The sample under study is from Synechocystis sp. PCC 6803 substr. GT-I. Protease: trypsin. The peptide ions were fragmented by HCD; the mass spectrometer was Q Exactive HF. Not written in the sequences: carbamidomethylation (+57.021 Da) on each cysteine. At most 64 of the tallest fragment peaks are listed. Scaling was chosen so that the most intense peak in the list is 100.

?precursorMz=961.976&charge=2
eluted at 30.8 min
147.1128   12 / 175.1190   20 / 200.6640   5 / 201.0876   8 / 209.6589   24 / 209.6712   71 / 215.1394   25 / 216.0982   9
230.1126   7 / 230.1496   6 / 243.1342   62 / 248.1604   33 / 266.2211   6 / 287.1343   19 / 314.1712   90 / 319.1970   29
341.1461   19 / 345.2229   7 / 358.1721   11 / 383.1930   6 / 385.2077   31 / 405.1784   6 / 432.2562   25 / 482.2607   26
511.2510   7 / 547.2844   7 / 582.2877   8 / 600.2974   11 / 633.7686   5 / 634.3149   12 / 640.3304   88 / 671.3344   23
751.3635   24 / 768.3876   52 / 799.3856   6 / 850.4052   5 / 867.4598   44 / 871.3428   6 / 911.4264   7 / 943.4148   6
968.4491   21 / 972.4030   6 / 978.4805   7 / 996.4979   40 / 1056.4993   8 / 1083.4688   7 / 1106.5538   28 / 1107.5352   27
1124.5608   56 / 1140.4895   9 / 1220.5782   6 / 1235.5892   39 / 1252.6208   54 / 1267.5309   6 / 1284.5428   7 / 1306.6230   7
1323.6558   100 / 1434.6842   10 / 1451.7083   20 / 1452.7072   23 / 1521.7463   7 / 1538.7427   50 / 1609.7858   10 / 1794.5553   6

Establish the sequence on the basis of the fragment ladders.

The 2+ precursor ion, m/z 961.976, has neutral mass 1921.937 Da.

The y series goes from the C-terminus, and its starting value is water plus a proton (19.018):
y1 147.1128: +128.0950 = K
y2 248.1604: +101.0476 = T
y3 319.1970: +71.0366 = A
y4 482.2607: +163.0637 = Y
y6 640.3304: +158.0697 = a gap (could be A + S, or G + T, in either order)
y7 768.3876: +128.0572 = Q
y8 867.4598: +99.0722 = V
y9 996.4979: +129.0381 = E
y10 1124.5608: +128.0629 = Q
y11 1252.6208: +128.0600 = Q
y12 1323.6558: +71.0350 = A
y13 1451.7083: +128.0525 = Q
y14 1538.7427: +87.0344 = S
y15 1609.7858: +71.0431 = A
Last y ion to whole peptide (MH+): 313.16 = an unread stretch

Beginning at a proton (1.007), read the b ions from the N-terminus:
b2 243.1342: +242.1269 = a gap (could be E + L/I, or K + N, in either order)
b3 314.1712: +71.0370 = A
b4 385.2077: +71.0365 = A
b6 600.2974: +215.0897 = a gap (could be N + T, or Q + S, in either order)
b7 671.3344: +71.0370 = A
b8 799.3856: +128.0512 = Q
b10 1056.4993: +257.1137 = a gap (could be A + W, or E + Q, in either order)

Partial sequence: <242.1269>AASQAQQEVQ<158.0697>YATK.

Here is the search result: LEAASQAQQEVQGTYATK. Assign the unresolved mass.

- LE: calculated 242.127, observed 242.1269
- GT: calculated 158.069, observed 158.0697
Peptide mass: 1921.938 Da (calculated).

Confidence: 0.99
Fragment matches:
m/z 1323.6558: y12
m/z 314.1712: b3
m/z 640.3304: y6
m/z 243.1342: b2
m/z 1124.5608: y10
m/z 1252.6208: y11
m/z 768.3876: y7
m/z 1538.7427: y14
m/z 867.4598: y8
m/z 996.4979: y9
m/z 1235.5892: y11-NH3
m/z 248.1604: y2
m/z 385.2077: b4
m/z 319.1970: y3
m/z 1106.5538: y10-H2O
m/z 1107.5352: y10-NH3
m/z 482.2607: y4
m/z 215.1394: a2
m/z 751.3635: y7-NH3
m/z 671.3344: b7
m/z 1452.7072: y13 iso1
m/z 1451.7083: y13
m/z 287.1343: ASQ internal
m/z 147.1128: y1
m/z 358.1721: AASQ internal
m/z 600.2974: b6
m/z 1434.6842: y13-NH3
m/z 1609.7858: y15
m/z 216.0982: SQ internal
m/z 1056.4993: b10
m/z 582.2877: b6-H2O
m/z 201.0876: EA internal
m/z 1306.6230: y12-NH3
m/z 230.1126: AAS internal
m/z 978.4805: y9-H2O
m/z 799.3856: b8
m/z 230.1496: y2-H2O